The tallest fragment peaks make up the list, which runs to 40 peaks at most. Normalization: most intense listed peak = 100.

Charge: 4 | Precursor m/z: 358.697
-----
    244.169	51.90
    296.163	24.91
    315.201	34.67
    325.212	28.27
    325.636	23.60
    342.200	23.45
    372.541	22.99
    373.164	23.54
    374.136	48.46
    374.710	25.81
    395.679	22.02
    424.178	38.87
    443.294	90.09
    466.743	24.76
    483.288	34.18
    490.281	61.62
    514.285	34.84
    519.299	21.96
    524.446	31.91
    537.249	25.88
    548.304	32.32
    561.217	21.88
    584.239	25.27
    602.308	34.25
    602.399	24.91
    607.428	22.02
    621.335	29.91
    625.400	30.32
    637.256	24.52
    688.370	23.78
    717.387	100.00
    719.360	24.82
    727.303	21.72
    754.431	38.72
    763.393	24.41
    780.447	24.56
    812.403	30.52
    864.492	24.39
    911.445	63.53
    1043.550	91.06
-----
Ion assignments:
- y2 +PK, 244.169
- y3 +A, 315.201
- y4 +K, 443.294
- y9, 1043.550
- b6-NH3^2+, 373.164
- internal-M(ox)PE, 374.136
Sequence: LKM(ox)PEM(ox)NIKAPK (prob. 0.90)
Molecular formula: C62H110N16O18S2
Calculated monoisotopic mass: 1430.7625 Da
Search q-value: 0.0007
Source protein: Neuroblast differentiation-associated protein AHNAK (AHNAK, Q09666)
Residues: 2567-2578
Species: Homo sapiens
Measured neutral mass: 1430.759 Da
Residues the ladder does not order: L1-M3, P4-I8, P11-K12

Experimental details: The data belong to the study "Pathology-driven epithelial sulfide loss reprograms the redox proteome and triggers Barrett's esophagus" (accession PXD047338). Sample species: Homo sapiens. Protein digestion was performed with trypsin. Acquired on timsTOF Pro 2.